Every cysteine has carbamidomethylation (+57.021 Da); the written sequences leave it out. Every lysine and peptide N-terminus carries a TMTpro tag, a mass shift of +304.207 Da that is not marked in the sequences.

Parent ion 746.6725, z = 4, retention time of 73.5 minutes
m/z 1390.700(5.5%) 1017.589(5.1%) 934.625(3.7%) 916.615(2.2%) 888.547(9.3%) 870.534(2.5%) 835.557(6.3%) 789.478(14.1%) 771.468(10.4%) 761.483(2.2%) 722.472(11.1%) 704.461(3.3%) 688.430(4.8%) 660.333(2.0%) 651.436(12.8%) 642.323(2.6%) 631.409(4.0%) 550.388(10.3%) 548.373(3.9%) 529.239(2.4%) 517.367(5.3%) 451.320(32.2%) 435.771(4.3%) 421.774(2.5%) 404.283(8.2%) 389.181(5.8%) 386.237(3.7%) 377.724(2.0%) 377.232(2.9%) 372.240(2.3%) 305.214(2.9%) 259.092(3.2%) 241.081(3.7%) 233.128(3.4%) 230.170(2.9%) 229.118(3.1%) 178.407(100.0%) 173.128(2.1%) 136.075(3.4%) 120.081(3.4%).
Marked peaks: [(451.320, "y(1)"), (789.478, "b(5)"), (651.436, "y(3)"), (722.472, "y(4)"), (771.468, "b(5)-H2O"), (550.388, "y(2)"), (888.547, "b(6)"), (404.283, "b(1)"), (835.557, "y(5)"), (389.181, "int PYQ"), (1390.700, "b(10)"), (517.367, "b(2)"), (1017.589, "b(7)"), (688.430, "b(4)"), (631.409, "b(3)"), (934.625, "y(6)"), (241.081, "int EE-H2O"), (136.075, "immonium Y"), (704.461, "y(4)-H2O"), (259.092, "int EE"), (229.118, "int VE"), (305.214, "cleaved tag"), (870.534, "b(6)-H2O"), (761.483, "a(5)"), (916.615, "y(6)-H2O"), (660.333, "int PYQGTI")]
Ranked matches:
#1 VLNGTVEEEDPYQGTIVLATVK [0.90]
Elemental formula: C121[13C]14H221N27[15N]4O43
Monoisotopic mass: 2982.6411 Da
Share of listed intensity explained: 56%
Cleavages seen: 14 of 21
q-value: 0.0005
From protein: Methionine synthase (MTR, Q99707)
Location: 760-781
Protein's organism: Homo sapiens
Neutral mass: 2982.661 Da

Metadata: The sample analysed here came from Homo sapiens. Digestion: trypsin. MS instrument: Orbitrap Fusion Lumos | fragmentation: HCD.